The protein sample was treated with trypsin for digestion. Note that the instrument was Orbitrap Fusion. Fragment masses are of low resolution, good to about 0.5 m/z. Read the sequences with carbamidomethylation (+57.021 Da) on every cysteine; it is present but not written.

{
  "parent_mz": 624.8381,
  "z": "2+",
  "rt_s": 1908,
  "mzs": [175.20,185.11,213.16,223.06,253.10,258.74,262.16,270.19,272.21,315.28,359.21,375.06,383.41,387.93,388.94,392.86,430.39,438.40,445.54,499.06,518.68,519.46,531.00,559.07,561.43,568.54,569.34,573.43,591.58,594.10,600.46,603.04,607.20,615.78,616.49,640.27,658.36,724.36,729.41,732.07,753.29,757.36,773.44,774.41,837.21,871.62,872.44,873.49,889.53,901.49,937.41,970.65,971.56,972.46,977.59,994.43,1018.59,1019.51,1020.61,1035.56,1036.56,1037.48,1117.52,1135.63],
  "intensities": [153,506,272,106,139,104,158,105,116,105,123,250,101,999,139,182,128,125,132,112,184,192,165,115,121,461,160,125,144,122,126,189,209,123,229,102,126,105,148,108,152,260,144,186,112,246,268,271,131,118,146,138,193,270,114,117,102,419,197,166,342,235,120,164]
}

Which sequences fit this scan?
IVFDTSGTRPR
Probability: 99%
Lower-ranked matches: none

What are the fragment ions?
ion	m/z
y1	175.20
a2	185.11
b2	213.16
y2	272.21
y7^2	387.93
y10^2	568.54
parent-H2O^2	615.78
y7-NH3	757.36
y7	774.41
y8-NH3	872.44
y8	889.53
b9	977.59
y9-NH3	1019.51
y9-NH3 M+1	1020.61
y9	1036.56
y9 M+1	1037.48
y10	1135.63

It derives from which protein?
Protein HOTHEAD (HTH, Q9S746), residues 253 to 263; it is shared, with other genes numbering 2.

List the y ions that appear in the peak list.
y1, y2, y7, y8, y9 and y10.

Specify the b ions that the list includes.
b2 and b9.

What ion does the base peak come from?
Ion: y7^2. m/z: 387.93. Corresponds to the last 7 residues (TSGTRPR), charge 2+.